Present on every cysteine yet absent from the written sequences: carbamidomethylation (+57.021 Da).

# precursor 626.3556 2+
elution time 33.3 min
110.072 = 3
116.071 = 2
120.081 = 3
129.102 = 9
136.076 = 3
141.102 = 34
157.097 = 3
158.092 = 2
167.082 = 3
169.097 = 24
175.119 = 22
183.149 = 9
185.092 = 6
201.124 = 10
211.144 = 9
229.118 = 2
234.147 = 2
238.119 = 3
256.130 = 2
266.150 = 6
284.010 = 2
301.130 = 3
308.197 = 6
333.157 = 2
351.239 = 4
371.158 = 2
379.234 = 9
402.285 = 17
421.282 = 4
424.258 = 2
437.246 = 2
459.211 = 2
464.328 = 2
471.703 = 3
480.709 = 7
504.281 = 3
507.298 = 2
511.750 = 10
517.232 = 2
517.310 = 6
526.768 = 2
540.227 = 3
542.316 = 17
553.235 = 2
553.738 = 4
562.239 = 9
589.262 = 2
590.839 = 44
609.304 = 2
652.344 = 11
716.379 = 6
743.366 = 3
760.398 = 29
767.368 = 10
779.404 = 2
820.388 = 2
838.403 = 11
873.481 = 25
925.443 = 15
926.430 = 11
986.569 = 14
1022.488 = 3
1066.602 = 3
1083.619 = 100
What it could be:
* APPLINEDVKR - 99%
Mods: none
Calculated monoisotopic mass: 1250.6983 Da
Precursor mass error: -1.3 ppm
Measured neutral mass: 1250.697 Da
Order not fixed by the main ion series: N6-E7, V9-K10
Assigned peaks:
mz,ion
141.102,a2
158.092,y1-NH3
169.097,b2
175.119,y1
183.149,PL-CO internal
211.144,PL internal
266.150,b3
308.197,PPL internal
351.239,a4
379.234,b4
402.285,y3
421.282,PPLI internal
437.246,y7++
517.310,y4
542.316,y9++
590.839,y10++
743.366,y6-NH3
760.398,y6
873.481,y7
986.569,y8
1066.602,y9-NH3
1083.619,y9

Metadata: Sample origin: Homo sapiens. Fragmentation | HCD.